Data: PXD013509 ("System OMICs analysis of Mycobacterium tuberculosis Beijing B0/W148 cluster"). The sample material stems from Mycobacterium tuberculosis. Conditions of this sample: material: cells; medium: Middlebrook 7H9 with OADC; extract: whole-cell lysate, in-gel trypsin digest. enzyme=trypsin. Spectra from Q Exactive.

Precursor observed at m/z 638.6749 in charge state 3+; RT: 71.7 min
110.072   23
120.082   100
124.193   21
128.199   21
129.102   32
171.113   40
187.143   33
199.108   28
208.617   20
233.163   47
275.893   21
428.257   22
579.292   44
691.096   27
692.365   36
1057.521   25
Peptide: FLPTLGEVDLHLFAEGR
Estimated confidence: 0.60
Competing matches: anything else [0.40]
Neutral mass: 1913.003 Da
Fragment matches: y5 = 579.29; y6 = 692.37; y9 = 1057.52; a2 = 233.16; int(LG) = 171.11; int(PT) = 199.11; imm(H) = 110.07; imm(F) = 120.08